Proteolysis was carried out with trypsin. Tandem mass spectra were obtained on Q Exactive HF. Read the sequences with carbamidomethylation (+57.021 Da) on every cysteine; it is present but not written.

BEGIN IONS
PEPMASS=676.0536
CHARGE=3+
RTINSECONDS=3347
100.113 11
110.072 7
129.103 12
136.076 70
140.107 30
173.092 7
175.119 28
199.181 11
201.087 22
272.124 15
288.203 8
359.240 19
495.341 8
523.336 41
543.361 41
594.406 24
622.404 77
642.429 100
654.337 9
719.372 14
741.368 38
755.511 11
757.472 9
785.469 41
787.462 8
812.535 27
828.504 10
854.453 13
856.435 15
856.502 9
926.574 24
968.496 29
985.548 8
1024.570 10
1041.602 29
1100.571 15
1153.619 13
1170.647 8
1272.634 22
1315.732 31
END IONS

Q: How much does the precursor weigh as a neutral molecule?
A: 2025.139 Da [(m/z − 1.00728) × 3].

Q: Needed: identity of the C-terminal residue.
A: R, arginine.

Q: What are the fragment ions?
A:
175.119: y1
288.203: y2
359.240: y3
543.361: y4
642.429: y5
755.511: y6
812.535: y7
926.574: y8
1041.602: y9
1170.647: y10
523.336: b5
622.404: b6
785.469: b7
856.502: b8
985.548: b9
1100.571: b10
1024.570: y9-NH3
1153.619: y10-NH3
495.341: a5
594.406: a6
757.472: a7
828.504: a8
173.092: int AE-CO
201.087: int AE
136.076: imm. Y

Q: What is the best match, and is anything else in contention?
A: RGPLVVYAEDNGIVK(prop)ALR
Match confidence: 0.90
Not ruled out: n/a

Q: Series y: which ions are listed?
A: y1, y2, y3, y4, y5, y6, y7, y8, y9 and y10.